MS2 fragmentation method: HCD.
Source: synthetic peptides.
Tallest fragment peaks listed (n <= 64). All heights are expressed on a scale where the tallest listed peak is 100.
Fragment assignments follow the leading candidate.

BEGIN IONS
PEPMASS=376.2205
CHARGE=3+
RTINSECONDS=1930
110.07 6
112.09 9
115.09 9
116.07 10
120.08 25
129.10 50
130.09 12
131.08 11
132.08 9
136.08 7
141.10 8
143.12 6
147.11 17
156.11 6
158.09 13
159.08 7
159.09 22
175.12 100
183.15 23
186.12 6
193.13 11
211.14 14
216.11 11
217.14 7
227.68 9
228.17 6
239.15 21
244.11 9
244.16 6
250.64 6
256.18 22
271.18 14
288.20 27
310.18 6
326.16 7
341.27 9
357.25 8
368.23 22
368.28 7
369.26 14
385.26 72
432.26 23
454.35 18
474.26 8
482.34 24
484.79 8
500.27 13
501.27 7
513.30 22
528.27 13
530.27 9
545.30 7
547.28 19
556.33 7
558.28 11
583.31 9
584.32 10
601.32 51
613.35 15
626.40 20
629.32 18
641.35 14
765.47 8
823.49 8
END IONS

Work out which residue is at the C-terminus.
That is arginine (R).

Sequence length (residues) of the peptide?
Residue count: 10.

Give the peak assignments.
175.12 -> y1 +R; 288.20 -> y2 +L; 385.26 -> y3 +P; 193.13 -> y3(2+); 626.40 -> y6 +GAI; 484.79 -> y8(2+) +WR; 513.30 -> y9(2+) +G; 159.08 -> b2 +TG; 558.28 -> b5 +WRG; 629.32 -> b6 +A; 158.09 -> y1-NH3; 271.18 -> y2-NH3; 368.23 -> y3-NH3; 765.47 -> y7-NH3; 131.08 -> a2; 601.32 -> a6; 112.09 -> Imm-R-NH3; 159.09 -> Imm-W

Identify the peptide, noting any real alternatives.
TGWRGAIPLR
Match confidence: confident
Competing matches: -

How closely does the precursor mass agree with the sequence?
Calculation gives m/z 376.2208, hence an error of -0.9 ppm.